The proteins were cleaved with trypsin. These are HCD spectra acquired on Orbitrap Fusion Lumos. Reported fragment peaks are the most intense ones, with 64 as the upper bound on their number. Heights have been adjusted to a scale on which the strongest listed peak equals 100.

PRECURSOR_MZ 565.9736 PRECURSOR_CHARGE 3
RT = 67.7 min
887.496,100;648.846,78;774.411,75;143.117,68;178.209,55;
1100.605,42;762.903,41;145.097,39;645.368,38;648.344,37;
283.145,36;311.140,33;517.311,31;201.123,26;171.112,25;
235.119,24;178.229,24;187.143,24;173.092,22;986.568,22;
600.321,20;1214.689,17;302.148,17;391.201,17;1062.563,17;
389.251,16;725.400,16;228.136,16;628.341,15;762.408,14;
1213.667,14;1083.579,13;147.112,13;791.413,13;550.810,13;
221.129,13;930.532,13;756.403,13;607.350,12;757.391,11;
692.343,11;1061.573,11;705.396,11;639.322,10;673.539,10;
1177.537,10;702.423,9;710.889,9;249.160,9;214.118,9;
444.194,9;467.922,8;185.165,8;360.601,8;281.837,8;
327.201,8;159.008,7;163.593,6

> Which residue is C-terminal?
Lysine, symbol K.

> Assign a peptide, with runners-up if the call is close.
#1 ATFYLNVLEQK[+114.0429]QK: 98%

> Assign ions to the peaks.
y1 +K at 147.11; y3 +K[+114.0429]Q at 517.31; y4 +Q at 645.37; y5 +E at 774.41; y6 +L at 887.50; y7 +V at 986.57; y8 +N at 1100.61; y8 2+ at 550.81; y9 +L at 1213.67; y9 2+ at 607.35; y11 2+ +FY at 762.41; b2 +AT at 173.09; y4-NH3 at 628.34; y5-H2O at 756.40; y5-NH3 at 757.39; y8-NH3 at 1083.58; b3-H2O at 302.15; b6-H2O at 692.34; b7-H2O at 791.41; a2 at 145.10; int NV at 214.12; int LN at 228.14; int FY-CO at 283.15; int FY at 311.14; int LNV at 327.20; int YLN at 391.20

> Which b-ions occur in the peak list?
b2.

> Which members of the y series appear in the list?
y1, y3, y4, y5, y6, y7, y8, y9 and y11.